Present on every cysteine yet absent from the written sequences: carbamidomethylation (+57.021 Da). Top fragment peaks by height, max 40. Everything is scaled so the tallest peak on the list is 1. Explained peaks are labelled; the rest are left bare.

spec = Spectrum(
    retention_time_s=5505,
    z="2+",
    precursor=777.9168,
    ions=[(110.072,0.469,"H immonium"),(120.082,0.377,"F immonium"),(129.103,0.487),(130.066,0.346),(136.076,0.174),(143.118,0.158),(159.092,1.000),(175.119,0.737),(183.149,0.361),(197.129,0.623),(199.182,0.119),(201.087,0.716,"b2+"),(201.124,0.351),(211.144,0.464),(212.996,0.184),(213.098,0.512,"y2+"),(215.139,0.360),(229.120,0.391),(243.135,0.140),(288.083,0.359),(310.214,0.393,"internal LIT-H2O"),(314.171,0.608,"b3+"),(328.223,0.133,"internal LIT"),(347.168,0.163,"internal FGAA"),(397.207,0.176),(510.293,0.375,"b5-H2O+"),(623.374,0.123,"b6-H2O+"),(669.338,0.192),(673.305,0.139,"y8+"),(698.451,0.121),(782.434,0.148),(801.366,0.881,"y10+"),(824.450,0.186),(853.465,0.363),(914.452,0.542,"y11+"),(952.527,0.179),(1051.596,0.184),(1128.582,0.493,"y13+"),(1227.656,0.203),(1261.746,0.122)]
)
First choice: AELITLIGAGGFGAAHG [90%]
Modified residues: none | Chemical formula: C70H111N19O21 | Monoisotopic mass: 1553.8202 Da | Precursor mass error: -0.7 ppm | Share of listed intensity explained: 42% | Cleavages seen: 7 of 16 | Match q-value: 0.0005 | Measured neutral mass: 1553.819 Da | Residues the ladder does not order: A1-E2, T5-L6, G8-A9, G10-A15, H16-G17

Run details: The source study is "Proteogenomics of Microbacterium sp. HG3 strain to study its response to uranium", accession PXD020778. In terms of species, the sample is from Microbacterium sp. Sample details: strain: HG3. Protein digestion was performed with trypsin. The mass spectrometer was Q Exactive HF.